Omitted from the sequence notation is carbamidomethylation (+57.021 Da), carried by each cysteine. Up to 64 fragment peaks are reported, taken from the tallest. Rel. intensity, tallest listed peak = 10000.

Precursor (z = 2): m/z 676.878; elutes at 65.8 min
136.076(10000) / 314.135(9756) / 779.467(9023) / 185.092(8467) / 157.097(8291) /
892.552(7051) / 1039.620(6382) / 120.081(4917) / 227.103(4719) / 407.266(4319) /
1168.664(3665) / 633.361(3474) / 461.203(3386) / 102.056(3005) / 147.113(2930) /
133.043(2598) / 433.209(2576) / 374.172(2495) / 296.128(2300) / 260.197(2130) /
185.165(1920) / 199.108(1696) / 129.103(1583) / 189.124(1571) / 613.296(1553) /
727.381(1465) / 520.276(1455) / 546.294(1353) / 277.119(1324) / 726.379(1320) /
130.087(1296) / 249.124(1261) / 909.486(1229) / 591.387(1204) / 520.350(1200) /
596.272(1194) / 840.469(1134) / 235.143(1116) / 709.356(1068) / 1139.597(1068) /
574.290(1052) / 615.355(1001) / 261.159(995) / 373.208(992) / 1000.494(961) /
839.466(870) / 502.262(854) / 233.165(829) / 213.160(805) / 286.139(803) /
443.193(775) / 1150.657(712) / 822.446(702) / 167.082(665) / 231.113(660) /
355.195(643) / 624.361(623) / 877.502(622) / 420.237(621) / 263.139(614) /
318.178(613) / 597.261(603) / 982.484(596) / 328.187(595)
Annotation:
| m/z | ion |
|---|---|
| 147.113 | y1 |
| 260.197 | y2 |
| 407.266 | y3 |
| 520.350 | y4 |
| 591.387 | y5 |
| 779.467 | y7 |
| 892.552 | y8 |
| 1039.620 | y9 |
| 1168.664 | y10 |
| 633.361 | y11^2+ |
| 185.092 | b2 |
| 314.135 | b3 |
| 461.203 | b4 |
| 574.290 | b5 |
| 129.103 | y1-H2O |
| 130.087 | y1-NH3 |
| 1150.657 | y10-H2O |
| 624.361 | y11-H2O^2+ |
| 167.082 | b2-H2O |
| 296.128 | b3-H2O |
| 443.193 | b4-H2O |
| 157.097 | a2 |
| 286.139 | a3 |
| 433.209 | a4 |
| 546.294 | a5 |
| 199.108 | internal-PE-CO |
| 227.103 | internal-PE |
| 233.165 | internal-FL-CO |
| 249.124 | internal-EF-CO |
| 261.159 | internal-FL |
| 277.119 | internal-EF |
| 373.208 | internal-LTSA |
| 374.172 | internal-PEF |
| 102.056 | imm(E) |
| 120.081 | imm(F) |
Assignment: SPEFLTSAIFLK
Estimated confidence: 99%
Close rivals: none close
PTMs: none; Formula: C65H101N13O18; Calculated monoisotopic mass: 1351.7388 Da; Share of listed intensity explained: 73%; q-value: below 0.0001; Measured neutral mass: 1351.741 Da; Order not shown by the fragments: T6-S7

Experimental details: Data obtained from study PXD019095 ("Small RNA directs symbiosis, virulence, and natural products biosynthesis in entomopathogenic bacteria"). The material is from Photorhabdus laumondii. Peptides were generated by digestion with trypsin. The data come from Q Exactive.